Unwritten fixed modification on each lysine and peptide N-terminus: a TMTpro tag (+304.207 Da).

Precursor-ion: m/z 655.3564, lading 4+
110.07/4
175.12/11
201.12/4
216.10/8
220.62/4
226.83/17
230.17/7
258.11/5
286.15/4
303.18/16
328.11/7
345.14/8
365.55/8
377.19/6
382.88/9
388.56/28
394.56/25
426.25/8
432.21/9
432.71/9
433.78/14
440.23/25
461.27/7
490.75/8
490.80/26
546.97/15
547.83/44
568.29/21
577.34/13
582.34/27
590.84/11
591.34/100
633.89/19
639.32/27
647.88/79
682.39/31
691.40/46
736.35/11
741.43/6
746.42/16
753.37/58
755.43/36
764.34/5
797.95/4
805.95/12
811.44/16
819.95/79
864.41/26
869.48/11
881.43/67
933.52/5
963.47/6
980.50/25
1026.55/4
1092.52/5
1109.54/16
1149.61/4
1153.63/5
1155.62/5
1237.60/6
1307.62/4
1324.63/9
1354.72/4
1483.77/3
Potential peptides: {"EKNNSLSQEVQNAQHQR": "90%"}
Modifications: only the fixed ones
Formula: C96[13C]14H182N32[15N]4O37
Calculated mass: 2617.3818 Da
Error: +5.6 ppm
Share of listed intensity explained: 78%
Bond coverage: 14 of 16
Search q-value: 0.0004
Neutral mass: 2617.396 Da
Order not shown by the fragments: E1-K2, N12-A13
Fragment ions: {"591.34": "b5(2+)", "819.95": "b9(2+)", "647.88": "b6(2+)", "881.43": "y7", "753.37": "y6", "691.40": "b7(2+)", "547.83": "b4(2+)", "755.43": "b8(2+)", "682.39": "b7-18(2+)", "582.34": "b5-18(2+)", "864.41": "y7-17", "490.80": "b3(2+)", "980.50": "y8", "440.23": "y3", "568.29": "y4", "1109.54": "y9", "303.18": "y2", "811.44": "b9-17(2+)", "746.42": "b8-18(2+)", "433.78": "b2(2+)", "869.48": "b10(2+)", "175.12": "y1", "736.35": "y6-17", "432.71": "y7-17(2+)", "1324.63": "y11", "345.14": "internal SQE", "490.75": "y8(2+)", "216.10": "internal SQ", "377.19": "y6(2+)", "963.47": "y8-17", "1237.60": "y10", "1092.52": "y9-17", "258.11": "internal QE", "933.52": "b11(2+)", "110.07": "immonium H", "286.15": "y2-17", "1149.61": "b15-18(2+)", "220.62": "y3(2+)", "201.12": "internal SL"}

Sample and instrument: Proteolysis was carried out with trypsin. Note that the instrument was Orbitrap Fusion Lumos.